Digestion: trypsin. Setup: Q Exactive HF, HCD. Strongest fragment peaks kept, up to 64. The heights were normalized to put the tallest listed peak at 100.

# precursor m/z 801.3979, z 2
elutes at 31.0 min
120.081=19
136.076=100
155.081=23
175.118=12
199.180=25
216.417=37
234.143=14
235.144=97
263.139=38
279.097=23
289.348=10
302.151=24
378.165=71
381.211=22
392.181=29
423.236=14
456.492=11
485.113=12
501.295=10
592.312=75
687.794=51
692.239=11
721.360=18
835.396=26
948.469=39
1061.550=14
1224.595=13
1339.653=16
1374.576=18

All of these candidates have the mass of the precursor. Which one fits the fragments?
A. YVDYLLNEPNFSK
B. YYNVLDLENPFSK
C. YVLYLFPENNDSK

Answer: A

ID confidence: high, 99%
Fragment ions:
- immonium F, 120.08
- immonium Y, 136.08
- y2, 234.14
- a2, 235.14
- b2, 263.14
- int. DY, 279.10
- b3, 378.17
- y3, 381.21
- int. DYL, 392.18
- y5, 592.31
- y6, 721.36
- y7, 835.40
- y8, 948.47
- y9, 1061.55
- y11, 1339.65